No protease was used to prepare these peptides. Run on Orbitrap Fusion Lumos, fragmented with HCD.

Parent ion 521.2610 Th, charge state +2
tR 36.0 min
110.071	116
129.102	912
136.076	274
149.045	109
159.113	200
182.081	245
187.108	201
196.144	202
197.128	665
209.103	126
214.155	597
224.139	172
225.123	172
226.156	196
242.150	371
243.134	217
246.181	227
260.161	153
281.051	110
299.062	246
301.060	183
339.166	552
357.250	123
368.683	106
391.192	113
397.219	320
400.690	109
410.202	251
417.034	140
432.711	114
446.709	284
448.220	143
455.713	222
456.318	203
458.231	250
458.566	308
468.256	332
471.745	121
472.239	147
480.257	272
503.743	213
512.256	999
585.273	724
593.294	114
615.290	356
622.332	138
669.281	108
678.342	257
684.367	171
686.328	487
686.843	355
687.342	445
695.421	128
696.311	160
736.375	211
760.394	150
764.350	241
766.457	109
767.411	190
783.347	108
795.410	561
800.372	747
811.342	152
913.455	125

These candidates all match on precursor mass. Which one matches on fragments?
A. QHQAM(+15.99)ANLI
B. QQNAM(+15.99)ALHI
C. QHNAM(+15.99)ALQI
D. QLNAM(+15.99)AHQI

Pick D, QLNAM(+15.99)AHQI.

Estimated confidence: 0.99
Interpreted peaks:
imm. H: 110.071
int. AH: 209.103
a2: 214.155
b2-H2O: 224.139
b2-NH3: 225.123
b2: 242.150
y2-NH3: 243.134
y2: 260.161
b3-NH3: 339.166
y3: 397.219
y7++: 400.690
b4-NH3: 410.202
b8-H2O++: 446.709
b8++: 455.713
y4: 468.256
p-H2O++: 512.256
y5: 615.290
y6-CH4SO: 622.332
y6: 686.328
y7-CH4SO: 736.375
b7-H2O: 764.350
y7-NH3: 783.347
y7: 800.372
y8: 913.455